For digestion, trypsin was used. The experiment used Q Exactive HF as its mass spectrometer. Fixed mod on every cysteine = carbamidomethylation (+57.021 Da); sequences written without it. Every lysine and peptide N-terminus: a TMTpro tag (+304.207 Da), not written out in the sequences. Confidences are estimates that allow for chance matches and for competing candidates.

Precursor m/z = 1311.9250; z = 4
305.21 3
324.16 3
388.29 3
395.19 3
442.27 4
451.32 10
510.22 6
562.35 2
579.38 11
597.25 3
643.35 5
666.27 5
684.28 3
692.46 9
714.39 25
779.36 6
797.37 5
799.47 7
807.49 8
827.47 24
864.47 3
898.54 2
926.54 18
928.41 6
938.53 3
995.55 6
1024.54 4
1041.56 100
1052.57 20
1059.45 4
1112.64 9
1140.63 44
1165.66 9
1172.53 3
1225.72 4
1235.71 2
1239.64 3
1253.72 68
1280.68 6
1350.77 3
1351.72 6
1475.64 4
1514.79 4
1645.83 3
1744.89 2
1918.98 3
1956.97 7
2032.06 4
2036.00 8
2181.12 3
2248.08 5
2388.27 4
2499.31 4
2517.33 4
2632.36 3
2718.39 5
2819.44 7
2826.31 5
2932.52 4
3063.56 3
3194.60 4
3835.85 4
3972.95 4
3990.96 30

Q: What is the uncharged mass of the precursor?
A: 5243.671 Da; that is (m/z − 1.00728) times 4.

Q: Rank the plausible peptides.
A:
1. HSNALVDVLPPEADSSIMMLTSDQKPDVMYADIGGMDIQK	0.99

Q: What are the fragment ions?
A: 305.21 = intact tag, 324.16 = int. PPE, 395.19 = int. PPEA, 442.27 = b1, 451.32 = y1, 510.22 = int. PPEAD, 562.35 = y2-17, 579.38 = y2, 597.25 = int. PPEADS, 643.35 = b3, 692.46 = y3, 714.39 = b4, 799.47 = a5, 807.49 = y4, 827.47 = b5, 898.54 = a6, 926.54 = b6, 938.53 = y5, 995.55 = y6, 1024.54 = b7-17, 1041.56 = b7, 1052.57 = y7, 1112.64 = a8, 1140.63 = b8, 1165.66 = y8, 1225.72 = a9, 1235.71 = b9-18, 1253.72 = b9, 1280.68 = y9, 1350.77 = b10, 1351.72 = y10, 1514.79 = y11, 1645.83 = y12, 1744.89 = y13, 1918.98 = b16-18, 1956.97 = y15, 2032.06 = b17-18, 2181.12 = b18, 2499.31 = y17-18, 2517.33 = y17, 2632.36 = y18

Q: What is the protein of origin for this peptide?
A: 26S proteasome regulatory subunit 6B (Psmc4, Q63570), residues 135 to 174.

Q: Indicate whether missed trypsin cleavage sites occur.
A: None present.